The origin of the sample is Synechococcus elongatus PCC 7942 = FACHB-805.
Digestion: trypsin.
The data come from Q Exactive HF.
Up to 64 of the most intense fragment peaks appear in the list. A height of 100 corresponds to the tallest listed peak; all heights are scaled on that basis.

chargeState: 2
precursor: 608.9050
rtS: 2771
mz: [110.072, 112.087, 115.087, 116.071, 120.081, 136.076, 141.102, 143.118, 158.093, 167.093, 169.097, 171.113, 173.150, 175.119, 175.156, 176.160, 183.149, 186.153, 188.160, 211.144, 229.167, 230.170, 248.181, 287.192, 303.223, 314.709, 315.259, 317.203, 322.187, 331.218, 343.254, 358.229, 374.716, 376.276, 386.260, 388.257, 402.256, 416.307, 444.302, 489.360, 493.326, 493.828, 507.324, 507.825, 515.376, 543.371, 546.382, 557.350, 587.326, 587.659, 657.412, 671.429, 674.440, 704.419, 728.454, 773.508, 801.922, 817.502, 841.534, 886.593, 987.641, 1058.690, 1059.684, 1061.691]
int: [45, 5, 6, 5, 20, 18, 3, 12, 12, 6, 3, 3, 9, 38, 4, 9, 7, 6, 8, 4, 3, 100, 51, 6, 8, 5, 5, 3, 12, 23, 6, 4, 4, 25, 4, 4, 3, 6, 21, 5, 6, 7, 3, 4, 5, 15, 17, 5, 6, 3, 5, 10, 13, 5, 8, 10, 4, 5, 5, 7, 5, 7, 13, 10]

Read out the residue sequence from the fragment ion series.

The precursor sits at m/z 608.9050 with charge 2+, so the neutral mass is 1215.795 Da.

Stepping through the y ions from the C-terminus, beginning from water plus a proton (19.018):
y1 376.276: +357.258 = K(+229.16)
y2 489.360: +113.084 = L/I
y3 546.382: +57.022 = G
y4 674.440: +128.058 = Q
y5 773.508: +99.068 = V
y6 886.593: +113.085 = L/I
Between the last y ion and the whole peptide (MH+): 330.21 = T with the terminal +229.16

b-ion ladder, read starting at the N-terminus, from a single proton (1.007):
b1 331.218: +330.211 = T with the terminal +229.16
b2 444.302: +113.084 = L/I
b3 543.371: +99.069 = V
b4 671.429: +128.058 = Q
b5 728.454: +57.025 = G
b6 841.534: +113.080 = L/I
Gap from the last b ion to MH+ - H2O: 357.26 = K(+229.16)

The peptide matched here is [+229.1629]-TLVQGLK[+229.1629]; its mass is calculated as 1215.796 Da. These steps cannot tell L from I.

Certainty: 0.99
Fragment matches: 376.276 is y1 +K[+229.1629]; 489.360 is y2 +L; 546.382 is y3 +G; 674.440 is y4 +Q; 773.508 is y5 +V; 886.593 is y6 +L; 331.218 is b1 +[+229.1629]-T; 444.302 is b2 +L; 543.371 is b3 +V; 671.429 is b4 +Q; 728.454 is b5 +G; 841.534 is b6 +L; 657.412 is y4-NH3; 303.223 is a1; 416.307 is a2; 515.376 is a3; 230.170 is intact tag